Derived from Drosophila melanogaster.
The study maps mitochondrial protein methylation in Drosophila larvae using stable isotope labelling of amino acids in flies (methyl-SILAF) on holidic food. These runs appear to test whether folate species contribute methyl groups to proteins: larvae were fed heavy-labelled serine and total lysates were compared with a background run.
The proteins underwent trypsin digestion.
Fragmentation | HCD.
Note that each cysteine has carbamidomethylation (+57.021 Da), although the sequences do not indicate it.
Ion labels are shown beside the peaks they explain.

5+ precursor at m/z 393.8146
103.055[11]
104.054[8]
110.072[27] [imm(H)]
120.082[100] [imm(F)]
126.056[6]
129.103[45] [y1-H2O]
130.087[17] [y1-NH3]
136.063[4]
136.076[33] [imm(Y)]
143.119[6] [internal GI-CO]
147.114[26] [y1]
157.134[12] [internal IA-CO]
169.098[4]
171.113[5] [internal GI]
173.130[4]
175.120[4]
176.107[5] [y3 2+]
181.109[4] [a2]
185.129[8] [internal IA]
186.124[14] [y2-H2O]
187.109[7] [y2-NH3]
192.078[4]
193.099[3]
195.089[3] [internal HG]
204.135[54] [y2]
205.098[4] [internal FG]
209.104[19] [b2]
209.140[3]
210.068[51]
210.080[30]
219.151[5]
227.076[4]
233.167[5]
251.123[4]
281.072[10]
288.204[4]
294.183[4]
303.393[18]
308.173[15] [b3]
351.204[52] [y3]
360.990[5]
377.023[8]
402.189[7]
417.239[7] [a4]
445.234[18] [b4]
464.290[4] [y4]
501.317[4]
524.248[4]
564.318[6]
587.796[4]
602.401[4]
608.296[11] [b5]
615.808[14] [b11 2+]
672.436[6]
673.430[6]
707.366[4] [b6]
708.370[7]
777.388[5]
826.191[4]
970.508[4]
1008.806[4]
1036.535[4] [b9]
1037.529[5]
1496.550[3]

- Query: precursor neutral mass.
  Mass (neutral) 1964.037 Da, computed as (m/z − 1.00728) × 5.

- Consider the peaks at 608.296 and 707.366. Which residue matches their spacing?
  The gap equals 99.070 and corresponds to valine (V), which has a residue mass of 99.068.

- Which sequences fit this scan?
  {"AHVHYVVTEHGIASLFGK": "99%"}